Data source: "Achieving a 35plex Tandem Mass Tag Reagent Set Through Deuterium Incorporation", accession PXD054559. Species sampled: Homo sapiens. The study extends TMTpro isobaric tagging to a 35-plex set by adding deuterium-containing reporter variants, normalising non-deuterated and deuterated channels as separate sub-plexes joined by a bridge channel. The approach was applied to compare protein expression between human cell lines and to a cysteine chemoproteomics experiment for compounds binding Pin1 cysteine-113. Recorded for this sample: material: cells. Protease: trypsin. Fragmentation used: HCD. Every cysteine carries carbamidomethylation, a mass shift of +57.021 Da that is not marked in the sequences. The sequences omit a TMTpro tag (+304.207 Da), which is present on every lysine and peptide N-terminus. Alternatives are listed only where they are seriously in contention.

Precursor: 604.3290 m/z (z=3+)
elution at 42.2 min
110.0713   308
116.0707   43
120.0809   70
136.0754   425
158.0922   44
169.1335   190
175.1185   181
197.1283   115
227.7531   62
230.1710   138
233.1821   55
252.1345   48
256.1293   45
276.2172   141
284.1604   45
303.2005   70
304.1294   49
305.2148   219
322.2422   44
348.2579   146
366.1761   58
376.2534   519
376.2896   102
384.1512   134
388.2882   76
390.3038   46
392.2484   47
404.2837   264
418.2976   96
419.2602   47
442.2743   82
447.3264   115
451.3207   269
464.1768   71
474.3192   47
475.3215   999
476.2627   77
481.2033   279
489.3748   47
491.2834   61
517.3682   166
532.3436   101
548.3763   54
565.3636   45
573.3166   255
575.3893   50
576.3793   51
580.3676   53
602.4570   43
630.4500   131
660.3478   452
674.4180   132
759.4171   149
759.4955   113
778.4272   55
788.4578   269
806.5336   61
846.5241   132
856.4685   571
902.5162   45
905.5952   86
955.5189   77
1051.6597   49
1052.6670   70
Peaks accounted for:
175.1185: y1
476.2627: y4
573.3166: y5
660.3478: y6
759.4171: y7
856.4685: y8
376.2534: b1
475.3215: b2
955.5189: b7
158.0922: y1-NH3
348.2579: a1
447.3264: a2
252.1345: int PPG
256.1293: int SPA
284.1604: int PVS
366.1761: int PPGN
384.1512: int PGND
481.2033: int PPGND
305.2148: tag ion
Top candidate: AVPPGNDPVSPAMVR
Confidence: 99%
Chemical formula: C73[13C]7H132N20[15N]2O23S
Backbone bonds with an ion: 8 of 14
From protein: Ubiquitin carboxyl-terminal hydrolase 19 (USP19, O94966)
Protein's organism: Homo sapiens
Residues whose order the peaks leave open: P3-D7, A12-V14